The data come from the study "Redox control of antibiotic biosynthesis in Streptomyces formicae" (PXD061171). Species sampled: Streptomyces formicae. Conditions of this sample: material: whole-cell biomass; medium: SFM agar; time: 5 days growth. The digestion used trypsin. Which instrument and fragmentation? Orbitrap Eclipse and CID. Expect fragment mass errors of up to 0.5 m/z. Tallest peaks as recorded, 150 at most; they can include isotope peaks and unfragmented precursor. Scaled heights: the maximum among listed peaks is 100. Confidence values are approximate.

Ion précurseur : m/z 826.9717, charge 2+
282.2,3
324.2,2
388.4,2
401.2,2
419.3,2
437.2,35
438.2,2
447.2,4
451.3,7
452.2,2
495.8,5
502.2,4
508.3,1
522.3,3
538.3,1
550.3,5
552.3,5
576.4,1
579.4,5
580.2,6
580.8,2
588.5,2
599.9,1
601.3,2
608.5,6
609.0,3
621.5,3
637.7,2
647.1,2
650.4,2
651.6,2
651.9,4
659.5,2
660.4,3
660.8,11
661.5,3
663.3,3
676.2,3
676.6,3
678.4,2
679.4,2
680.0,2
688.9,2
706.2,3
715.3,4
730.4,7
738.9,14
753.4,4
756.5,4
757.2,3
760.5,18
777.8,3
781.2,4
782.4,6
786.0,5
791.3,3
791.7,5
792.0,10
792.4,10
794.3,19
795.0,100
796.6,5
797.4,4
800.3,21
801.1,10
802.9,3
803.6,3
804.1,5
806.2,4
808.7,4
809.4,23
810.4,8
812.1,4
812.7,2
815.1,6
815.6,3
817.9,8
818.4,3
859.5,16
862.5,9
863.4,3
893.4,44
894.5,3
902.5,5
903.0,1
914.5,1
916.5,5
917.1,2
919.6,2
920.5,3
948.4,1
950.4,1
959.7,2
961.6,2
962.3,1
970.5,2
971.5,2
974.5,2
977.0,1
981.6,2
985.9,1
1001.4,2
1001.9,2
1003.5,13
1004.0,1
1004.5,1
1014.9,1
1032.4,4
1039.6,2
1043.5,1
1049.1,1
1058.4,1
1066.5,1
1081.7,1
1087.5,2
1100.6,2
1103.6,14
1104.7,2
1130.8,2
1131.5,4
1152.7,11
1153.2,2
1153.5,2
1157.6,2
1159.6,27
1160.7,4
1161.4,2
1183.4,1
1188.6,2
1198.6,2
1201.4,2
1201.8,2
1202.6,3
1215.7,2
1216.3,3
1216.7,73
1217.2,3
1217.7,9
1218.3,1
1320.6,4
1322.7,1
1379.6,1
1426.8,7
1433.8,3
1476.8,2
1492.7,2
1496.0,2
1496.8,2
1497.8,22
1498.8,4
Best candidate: (+304.21)-M(+15.99)AGVDVPLLPLAH [99%]
Mods: a TMTpro tag on the N-terminus and oxidation on M1; Monoisotopic mass: 1651.9292 Da; Explained intensity: 32%; Backbone bonds with an ion: 9 of 12; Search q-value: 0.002; From protein: Dimethylglycine oxidase (KY5_1140, A0A291Q3R3); Organism: Streptomyces formicae; Precursor neutral mass: 1651.929 Da; Order taken from the database: A2-G3, P7-L8, P10-L11
Matched peaks: 1216.7 [b9]; 893.4 [b6]; 437.2 [y4]; 1497.8 [b12]; 794.3 [b5]; 760.5 [y7]; 859.5 [y8]; 1103.6 [b8]; 1426.8 [b11]; 580.2 [b3]; 552.3 [a3]; 550.3 [y5]; 1498.8 [b12 iso1]; 894.5 [b6 iso1]; 679.4 [b4]; 1104.7 [b8 iso1]; 1201.8 [y12]; 974.5 [y9]; 438.2 [y4 iso1]